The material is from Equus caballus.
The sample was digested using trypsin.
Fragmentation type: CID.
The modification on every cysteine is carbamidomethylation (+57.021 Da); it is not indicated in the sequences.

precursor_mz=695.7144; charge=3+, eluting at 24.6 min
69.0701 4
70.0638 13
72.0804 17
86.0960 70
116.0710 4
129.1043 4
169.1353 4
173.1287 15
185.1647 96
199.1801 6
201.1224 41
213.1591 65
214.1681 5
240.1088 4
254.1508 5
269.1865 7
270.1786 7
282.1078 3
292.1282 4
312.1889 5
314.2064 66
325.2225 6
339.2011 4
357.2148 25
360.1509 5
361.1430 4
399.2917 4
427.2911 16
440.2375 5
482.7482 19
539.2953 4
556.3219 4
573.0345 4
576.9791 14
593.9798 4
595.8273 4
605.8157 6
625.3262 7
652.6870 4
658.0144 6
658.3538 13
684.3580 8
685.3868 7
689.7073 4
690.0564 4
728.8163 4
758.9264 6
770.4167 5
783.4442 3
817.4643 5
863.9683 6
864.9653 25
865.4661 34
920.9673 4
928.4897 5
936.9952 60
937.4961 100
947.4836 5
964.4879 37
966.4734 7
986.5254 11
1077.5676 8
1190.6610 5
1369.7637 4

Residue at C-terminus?
R = arginine.

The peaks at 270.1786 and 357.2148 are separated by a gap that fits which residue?
The residue matching the gap of 87.0362 is serine (S), residue mass 87.0320.

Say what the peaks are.
y3 +HQR (440.2375); y5 +ML (684.3580); y6 +V (783.4442); y11 (1369.7637); y11++ (685.3868); y12++ +F (758.9264); y14++ +PD (864.9653); y16++ +GS (936.9952); y17++ +V (986.5254); b2 +IV (213.1591); b3 +G (270.1786); b4 +S (357.2148); y16-NH3++ (928.4897); b4-H2O (339.2011); b17-NH3++ (947.4836); a2 (185.1647); precursor-H2O+++ (689.7073); PVK internal (325.2225); imm. P (70.0638); imm. V (72.0804); imm. L/I (86.0960); y14++ 13C (865.4661); y16++ 13C (937.4961)

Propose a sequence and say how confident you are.
#1 IVGSPDFPVKVYVMLHQR (99%)

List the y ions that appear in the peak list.
y3, y5, y6, y11, y12, y14, y16 and y17.

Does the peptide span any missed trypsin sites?
Yes; the enzyme missed 1, after K10.